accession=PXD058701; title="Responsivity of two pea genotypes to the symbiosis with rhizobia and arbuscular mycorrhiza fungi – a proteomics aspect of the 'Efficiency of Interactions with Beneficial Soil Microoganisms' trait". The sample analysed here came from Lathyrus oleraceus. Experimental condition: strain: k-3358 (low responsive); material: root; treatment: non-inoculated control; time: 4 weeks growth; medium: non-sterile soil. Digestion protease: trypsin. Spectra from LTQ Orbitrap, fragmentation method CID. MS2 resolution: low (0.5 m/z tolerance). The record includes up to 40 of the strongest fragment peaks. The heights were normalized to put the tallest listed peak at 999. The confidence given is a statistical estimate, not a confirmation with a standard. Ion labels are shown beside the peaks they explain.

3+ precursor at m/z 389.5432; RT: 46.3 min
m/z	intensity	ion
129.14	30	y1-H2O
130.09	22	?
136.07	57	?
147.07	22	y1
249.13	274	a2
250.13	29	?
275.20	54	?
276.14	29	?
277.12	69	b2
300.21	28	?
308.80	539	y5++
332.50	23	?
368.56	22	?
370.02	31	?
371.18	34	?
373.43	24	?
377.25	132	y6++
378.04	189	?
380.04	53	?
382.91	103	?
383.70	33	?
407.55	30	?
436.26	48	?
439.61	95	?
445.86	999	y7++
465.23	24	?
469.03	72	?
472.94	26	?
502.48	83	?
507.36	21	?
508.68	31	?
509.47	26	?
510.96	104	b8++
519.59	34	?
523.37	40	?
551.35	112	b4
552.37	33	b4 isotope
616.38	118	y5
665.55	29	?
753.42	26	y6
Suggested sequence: YIHHPQIMK
Posterior probability: 99%
Other candidates: nothing close
Mods: none
Monoisotopic mass: 1165.6066 Da
Error: +1.0 ppm
Share of listed intensity explained: 66%
From protein: Nodule-specific cysteine-rich peptide G39 (PsN335, Q9AVA1)
Position in protein: 44-52
Organism: Pisum sativum
Stretches of unproven order: Y1-I2, P5-M8